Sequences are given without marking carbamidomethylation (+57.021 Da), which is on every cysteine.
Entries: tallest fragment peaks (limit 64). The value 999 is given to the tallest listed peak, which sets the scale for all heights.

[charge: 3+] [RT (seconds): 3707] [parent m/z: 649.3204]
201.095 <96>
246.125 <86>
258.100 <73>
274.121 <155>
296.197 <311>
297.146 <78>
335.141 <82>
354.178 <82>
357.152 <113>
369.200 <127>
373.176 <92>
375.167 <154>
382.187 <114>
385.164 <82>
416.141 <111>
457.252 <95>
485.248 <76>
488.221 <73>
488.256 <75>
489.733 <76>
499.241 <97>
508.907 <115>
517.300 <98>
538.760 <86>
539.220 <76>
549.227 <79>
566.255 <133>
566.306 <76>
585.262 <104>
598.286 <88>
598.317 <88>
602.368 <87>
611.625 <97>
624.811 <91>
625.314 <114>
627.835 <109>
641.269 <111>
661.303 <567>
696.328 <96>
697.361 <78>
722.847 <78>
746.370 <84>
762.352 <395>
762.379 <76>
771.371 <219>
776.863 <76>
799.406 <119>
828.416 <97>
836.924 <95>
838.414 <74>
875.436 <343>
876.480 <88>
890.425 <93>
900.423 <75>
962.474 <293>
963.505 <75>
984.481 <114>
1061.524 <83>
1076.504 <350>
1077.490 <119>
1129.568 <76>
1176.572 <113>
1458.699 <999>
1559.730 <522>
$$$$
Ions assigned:
y3 +GHR	369.200
y5 +YE	661.303
y6 +T	762.352
y7 +L	875.436
y8 +S	962.474
y9 +N	1076.504
y9++	538.760
y13	1458.699
y14 +T	1559.730
y15++ +L	836.924
y16+++ +C	611.625
b2 +IC	274.121
b4 +LT	488.256
b7 +PDA	771.371
b9 +VN	984.481
y15-NH3++	828.416
a2	246.125
int. CLT	375.167
Candidates, best first:
1) ICLTPDAVNSLTYEGHR (99%)
Theoretical neutral mass: 1944.9364 Da; Intensity explained: 52%; Backbone bonds with an ion: 11 of 16; Observed mass: 1944.939 Da; Residues whose order the peaks leave open: P5-A7, Y13-E14, G15-R17

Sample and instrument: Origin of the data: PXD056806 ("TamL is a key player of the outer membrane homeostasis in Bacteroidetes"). The sample was prepared from Flavobacterium johnsoniae. Experimental condition: medium: CYE medium. Digestion enzyme: trypsin. Measured on timsTOF Pro.